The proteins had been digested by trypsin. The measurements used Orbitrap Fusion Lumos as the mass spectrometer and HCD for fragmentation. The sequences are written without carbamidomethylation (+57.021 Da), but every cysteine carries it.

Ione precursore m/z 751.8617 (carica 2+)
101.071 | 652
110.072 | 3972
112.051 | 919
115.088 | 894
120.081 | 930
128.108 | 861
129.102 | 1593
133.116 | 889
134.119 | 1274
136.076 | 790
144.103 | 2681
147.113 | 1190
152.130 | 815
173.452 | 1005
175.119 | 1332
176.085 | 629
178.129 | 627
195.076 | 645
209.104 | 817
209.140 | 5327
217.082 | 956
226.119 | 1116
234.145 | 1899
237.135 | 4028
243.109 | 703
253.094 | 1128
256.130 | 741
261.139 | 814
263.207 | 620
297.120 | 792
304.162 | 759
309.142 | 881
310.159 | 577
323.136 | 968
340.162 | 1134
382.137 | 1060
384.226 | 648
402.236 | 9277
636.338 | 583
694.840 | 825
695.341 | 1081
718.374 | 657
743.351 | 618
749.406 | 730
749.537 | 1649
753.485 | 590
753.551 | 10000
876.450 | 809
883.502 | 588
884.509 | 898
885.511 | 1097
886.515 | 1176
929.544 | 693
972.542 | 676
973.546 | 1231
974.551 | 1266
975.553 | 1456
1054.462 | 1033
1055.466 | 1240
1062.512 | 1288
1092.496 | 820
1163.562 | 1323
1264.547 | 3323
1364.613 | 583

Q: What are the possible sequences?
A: NPQTGEEMTIPASK, 99%

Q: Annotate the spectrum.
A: Imm-Q = 101.071, y1-H2O = 129.102, y1 = 147.113, b2-NH3 = 195.076, y2 = 234.145, PAS internal = 256.130, b3-NH3 = 323.136, b3 = 340.162, y4-H2O = 384.226, y4 = 402.236, y13^2+ = 694.840, y13^2+ isotope = 695.341, precursor-NH3^2+ = 743.351, y8 = 876.450, y10 = 1062.512, y11 = 1163.562

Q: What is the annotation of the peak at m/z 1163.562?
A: At m/z 1163.562: y11, corresponding to the last 11 residues (TGEEMTIPASK), charge 1+.

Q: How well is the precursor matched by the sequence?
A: Expected m/z 751.8614; deviation +0.4 ppm.

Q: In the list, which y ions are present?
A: y1, y2, y4, y8, y10, y11 and y13.

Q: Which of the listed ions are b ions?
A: b3.